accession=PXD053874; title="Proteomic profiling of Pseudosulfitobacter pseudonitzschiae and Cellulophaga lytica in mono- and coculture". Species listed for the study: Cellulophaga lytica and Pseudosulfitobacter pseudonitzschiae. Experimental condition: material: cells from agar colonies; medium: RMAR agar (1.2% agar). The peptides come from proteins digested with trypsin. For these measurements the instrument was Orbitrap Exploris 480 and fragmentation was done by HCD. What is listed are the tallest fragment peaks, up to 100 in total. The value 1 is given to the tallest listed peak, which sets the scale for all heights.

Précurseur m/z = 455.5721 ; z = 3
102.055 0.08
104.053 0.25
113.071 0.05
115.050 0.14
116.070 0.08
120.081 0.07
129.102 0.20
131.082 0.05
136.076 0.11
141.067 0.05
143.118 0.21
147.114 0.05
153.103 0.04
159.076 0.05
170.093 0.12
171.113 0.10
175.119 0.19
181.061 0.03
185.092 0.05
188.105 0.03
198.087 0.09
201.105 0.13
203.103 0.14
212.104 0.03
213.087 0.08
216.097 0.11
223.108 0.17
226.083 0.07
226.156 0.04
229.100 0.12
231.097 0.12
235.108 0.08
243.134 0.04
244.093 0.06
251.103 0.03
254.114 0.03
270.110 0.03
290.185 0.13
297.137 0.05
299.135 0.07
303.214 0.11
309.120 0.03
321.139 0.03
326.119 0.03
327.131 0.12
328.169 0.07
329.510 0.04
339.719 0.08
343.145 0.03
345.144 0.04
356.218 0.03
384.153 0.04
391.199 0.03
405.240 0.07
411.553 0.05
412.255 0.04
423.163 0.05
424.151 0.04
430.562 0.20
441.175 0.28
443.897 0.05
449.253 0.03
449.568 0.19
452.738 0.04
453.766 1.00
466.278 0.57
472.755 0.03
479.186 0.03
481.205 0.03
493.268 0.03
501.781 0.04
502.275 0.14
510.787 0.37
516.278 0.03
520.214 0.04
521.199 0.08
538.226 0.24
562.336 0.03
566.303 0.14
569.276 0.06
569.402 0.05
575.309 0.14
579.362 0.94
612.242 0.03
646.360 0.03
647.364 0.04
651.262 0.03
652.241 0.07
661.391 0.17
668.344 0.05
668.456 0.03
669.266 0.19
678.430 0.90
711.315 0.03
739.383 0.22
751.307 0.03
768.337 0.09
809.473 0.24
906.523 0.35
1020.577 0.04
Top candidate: GGTENPMVLYKR (confidence 99%)
Elemental formula: C59H97N17O18S
Theoretical neutral mass: 1363.6918 Da
Precursor mass error: +1.9 ppm
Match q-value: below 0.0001
Protein: Oligopeptidase A (Celly_2107, F0REF3)
Location: 642-653
Order not shown by the fragments: none
Labelled peaks: 102.055 is imm(E), 104.053 is imm(M), 115.050 is b2+, 131.082 is int GT-CO, 136.076 is imm(Y), 141.067 is int GT-H2O, 159.076 is int GT, 175.119 is y1+, 188.105 is a3+, 198.087 is b3-H2O+, 201.105 is int PM-CO, 203.103 is int TE-CO, 212.104 is int NP, 213.087 is int TE-H2O, 216.097 is b3+, 226.083 is int EN-H2O, 229.100 is int PM, 231.097 is int TE, 244.093 is int EN, 290.185 is y4++, 303.214 is y2+, 327.131 is b4-H2O+, 328.169 is int PMV, 339.719 is y5++, 343.145 is int NPM, 345.144 is b4+, 405.240 is y6++, 441.175 is b5-H2O+, 449.253 is y3-NH3+, 449.568 is p-H2O+++, 453.766 is y7++, 466.278 is y3+, 502.275 is y8-NH3++, 510.787 is y8++, 538.226 is b6-H2O+, 562.336 is y4-NH3+, 566.303 is y9-H2O++, 575.309 is y9++, 579.362 is y4+, 669.266 is b7-H2O+, 678.430 is y5+, 768.337 is b8-H2O+, 809.473 is y6+, 906.523 is y7+, 1020.577 is y8+